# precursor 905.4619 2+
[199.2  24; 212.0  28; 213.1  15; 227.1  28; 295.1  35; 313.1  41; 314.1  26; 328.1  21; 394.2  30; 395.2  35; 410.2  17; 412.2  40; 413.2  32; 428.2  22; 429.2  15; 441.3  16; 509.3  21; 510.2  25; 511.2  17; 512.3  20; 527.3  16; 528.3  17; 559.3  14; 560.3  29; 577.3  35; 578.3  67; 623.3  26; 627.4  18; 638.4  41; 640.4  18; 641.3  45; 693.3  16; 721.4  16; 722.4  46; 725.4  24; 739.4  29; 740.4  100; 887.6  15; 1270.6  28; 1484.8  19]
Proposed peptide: LLVDVDESTLSPEEQK[Label:13C(6)15N(2)]
Match confidence: 99%
Formula: C71[13C]6H128N16[15N]2O31
Calculated monoisotopic mass: 1808.9135 Da
Precursor mass error: -2.3 ppm
Matched intensity: 35%
Protein match: Splicing factor 3B subunit 1 (SF3B1, O75533)
Species: Homo sapiens
Observed mass: 1808.909 Da
Stretches of unproven order: E7-L10, P12-E13, E14-K16
What each peak is: 412.2 is y(3)+ | 638.4 is y(5)+ | 725.4 is y(6)+ | 578.3 is y(10)++ | 1270.6 is y(11)+ | 1484.8 is y(13)+ | 227.1 is b(2)+ | 441.3 is b(4)+ | 394.2 is y(3)-H2O+ | 395.2 is y(3)-NH3+ | 199.2 is a(2)+ | 512.3 is a(5)+ | 627.4 is a(6)+

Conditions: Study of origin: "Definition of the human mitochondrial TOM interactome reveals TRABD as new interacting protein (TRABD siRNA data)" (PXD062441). The biological material was derived from Homo sapiens. The sample: strain: HEK293 Flp-In T-REx; material: whole cell lysate; medium: SILAC DMEM high glucose with 10% dialyzed FBS; time: 72 h after siRNA transfection; silac mix: TRABD siRNA versus non-targeting siRNA. The protease here was trypsin. Mass spectrometer Orbitrap Ascend, fragmentation HCD. Fragment tolerance: 0.5 m/z.